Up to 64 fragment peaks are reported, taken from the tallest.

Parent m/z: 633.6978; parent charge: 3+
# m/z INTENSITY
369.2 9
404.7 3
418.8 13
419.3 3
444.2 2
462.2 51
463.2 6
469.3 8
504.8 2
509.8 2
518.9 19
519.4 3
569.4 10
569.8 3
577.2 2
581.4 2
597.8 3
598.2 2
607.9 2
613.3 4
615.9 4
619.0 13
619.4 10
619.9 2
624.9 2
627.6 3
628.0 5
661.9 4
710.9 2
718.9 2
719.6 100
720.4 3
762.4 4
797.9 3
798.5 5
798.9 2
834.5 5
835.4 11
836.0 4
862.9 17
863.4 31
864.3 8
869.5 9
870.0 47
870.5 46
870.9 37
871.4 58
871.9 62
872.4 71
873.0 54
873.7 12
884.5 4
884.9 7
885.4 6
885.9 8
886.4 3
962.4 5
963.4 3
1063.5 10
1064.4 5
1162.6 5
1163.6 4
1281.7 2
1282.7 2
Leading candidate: (+304.21)-K(+304.21)VTVTGQDGTER (prob. 99%)
Mods: a TMTpro tag on the N-terminus and a TMTpro tag on K1 | Elemental formula: C68[13C]14H141N19[15N]4O27 | Mass error: -0.1 ppm | Bond coverage: 10 of 11 | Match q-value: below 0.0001 | From protein: PF00070 family, FAD-dependent NAD(P)-disulfide oxidoreductase (KY5_7475, A0A291QM00) | Order taken from the database: G9-T10
Assigned peaks:
369.2	b1^2
418.8	b2^2
462.2	y4
463.2	y4+i
469.3	b3^2
518.9	b4^2
569.4	b5^2
577.2	y5
597.8	b6^2
661.9	b7^2
719.6	b8^2
762.4	y7
798.5	b10^2
862.9	b11^2
863.4	y8
864.3	y8+i
962.4	y9
963.4	y9+i
1063.5	y10
1064.4	y10+i
1162.6	y11
1163.6	y11+i

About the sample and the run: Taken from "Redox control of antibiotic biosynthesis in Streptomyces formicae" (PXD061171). The sample derives from Streptomyces formicae. Sample details: material: whole-cell biomass; medium: SFM agar; time: 5 days growth. The digestion used trypsin. The measurements used Orbitrap Eclipse as the mass spectrometer and CID for fragmentation. Fragment tolerance: 0.5 m/z.